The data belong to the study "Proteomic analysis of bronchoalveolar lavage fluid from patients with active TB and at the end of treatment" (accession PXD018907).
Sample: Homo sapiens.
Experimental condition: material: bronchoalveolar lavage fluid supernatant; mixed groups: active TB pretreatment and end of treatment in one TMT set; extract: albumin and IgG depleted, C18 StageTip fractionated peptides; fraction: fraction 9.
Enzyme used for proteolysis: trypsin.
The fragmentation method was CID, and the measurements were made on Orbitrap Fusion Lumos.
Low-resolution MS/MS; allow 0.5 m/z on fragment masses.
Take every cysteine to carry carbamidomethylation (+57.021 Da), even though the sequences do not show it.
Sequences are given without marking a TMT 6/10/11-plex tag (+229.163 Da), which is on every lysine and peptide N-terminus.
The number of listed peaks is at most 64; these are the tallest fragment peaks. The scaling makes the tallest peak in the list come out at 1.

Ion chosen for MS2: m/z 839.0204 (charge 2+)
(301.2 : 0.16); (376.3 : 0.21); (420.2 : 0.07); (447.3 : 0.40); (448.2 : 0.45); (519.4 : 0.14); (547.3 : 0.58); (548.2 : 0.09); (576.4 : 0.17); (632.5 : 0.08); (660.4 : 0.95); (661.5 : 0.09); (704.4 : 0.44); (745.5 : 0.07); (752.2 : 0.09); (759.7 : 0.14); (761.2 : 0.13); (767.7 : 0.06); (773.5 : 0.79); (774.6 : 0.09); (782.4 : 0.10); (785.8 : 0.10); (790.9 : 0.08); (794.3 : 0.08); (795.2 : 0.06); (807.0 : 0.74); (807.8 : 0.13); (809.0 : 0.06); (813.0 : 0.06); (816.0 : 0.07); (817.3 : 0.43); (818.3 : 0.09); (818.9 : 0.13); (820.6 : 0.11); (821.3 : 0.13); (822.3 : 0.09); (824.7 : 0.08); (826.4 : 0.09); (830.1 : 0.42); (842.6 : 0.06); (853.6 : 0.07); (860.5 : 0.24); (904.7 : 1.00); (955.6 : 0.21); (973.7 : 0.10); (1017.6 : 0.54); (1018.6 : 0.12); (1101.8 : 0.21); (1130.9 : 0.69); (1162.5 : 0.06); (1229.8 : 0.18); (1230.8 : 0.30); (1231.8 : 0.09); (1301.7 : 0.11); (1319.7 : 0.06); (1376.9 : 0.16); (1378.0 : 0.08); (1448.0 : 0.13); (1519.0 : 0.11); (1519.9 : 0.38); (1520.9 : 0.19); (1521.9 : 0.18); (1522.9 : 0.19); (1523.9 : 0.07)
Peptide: AFVLISLQEAK
Match confidence: 99%
Formula: C73[13C]8H135N15[15N]2O20; Share of listed intensity explained: 71%; Bond coverage: 10 of 10; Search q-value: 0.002
Assignments: 301.2 b1 | 376.3 y1 | 420.2 a2 | 447.3 y2 | 448.2 b2 | 519.4 a3 | 547.3 b3 | 548.2 b3+i | 576.4 y3 | 632.5 a4 | 660.4 b4 | 661.5 b4+i | 704.4 y4 | 745.5 a5 | 773.5 b5 | 774.6 b5+i | 817.3 y5 | 818.3 y5+i | 830.1 p-H2O²⁺ | 842.6 b6-H2O | 860.5 b6 | 904.7 y6 | 955.6 b7-H2O | 973.7 b7 | 1017.6 y7 | 1018.6 y7+i | 1101.8 b8 | 1130.9 y8 | 1229.8 y9 | 1230.8 b9 | 1231.8 b9+i | 1301.7 b10 | 1376.9 y10 | 1378.0 y10+i